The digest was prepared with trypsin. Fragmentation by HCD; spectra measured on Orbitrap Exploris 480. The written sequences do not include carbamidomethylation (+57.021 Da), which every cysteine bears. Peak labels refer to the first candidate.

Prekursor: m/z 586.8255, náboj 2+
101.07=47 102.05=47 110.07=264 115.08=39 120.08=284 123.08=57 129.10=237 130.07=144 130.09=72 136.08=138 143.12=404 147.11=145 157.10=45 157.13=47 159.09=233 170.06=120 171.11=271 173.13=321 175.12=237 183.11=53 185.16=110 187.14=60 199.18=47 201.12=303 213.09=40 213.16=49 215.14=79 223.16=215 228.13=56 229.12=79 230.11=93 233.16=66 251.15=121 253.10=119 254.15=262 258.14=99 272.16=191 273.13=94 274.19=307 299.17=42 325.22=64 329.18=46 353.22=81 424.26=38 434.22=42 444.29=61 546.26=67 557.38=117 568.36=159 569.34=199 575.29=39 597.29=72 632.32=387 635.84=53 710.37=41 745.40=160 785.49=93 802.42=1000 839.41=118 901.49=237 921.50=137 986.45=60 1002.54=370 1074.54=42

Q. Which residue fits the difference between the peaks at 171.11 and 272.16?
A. The distance between the peaks is 101.05, which fits the residue mass of threonine (T), 101.05.

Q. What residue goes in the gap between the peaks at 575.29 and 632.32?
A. Observed 57.03, residue mass 57.02, matched to glycine (G).

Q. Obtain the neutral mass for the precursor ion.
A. In daltons, 1171.636, from (m/z − 1.00728) × 2.

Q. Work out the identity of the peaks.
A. int(VG-CO) at 129.10; a2 at 143.12; int(VG) at 157.10; imm. W at 159.09; b2 at 171.11; int(VT-CO) at 173.13; y1 at 175.12; int(VT-H2O) at 183.11; int(VT) at 201.12; int(GLG) at 228.13; b3-H2O at 254.15; int(TVG) at 258.14; b3 at 272.16; y2 at 274.19; b4-H2O at 353.22; y4 at 575.29; y5 at 632.32; y6 at 745.40; y7 at 802.42; y8 at 901.49; y9 at 1002.54

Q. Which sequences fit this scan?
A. AVTVGLGWDVR
Match confidence: very high, 99%

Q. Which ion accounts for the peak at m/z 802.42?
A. That's y7 at m/z 802.42, in other words the last 7 residues (GLGWDVR), charge 1+.

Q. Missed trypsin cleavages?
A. No site was missed.

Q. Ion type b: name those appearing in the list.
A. b2 and b3.

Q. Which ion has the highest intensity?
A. m/z 802.42, ion y7, the last 7 residues (GLGWDVR), charge 1+.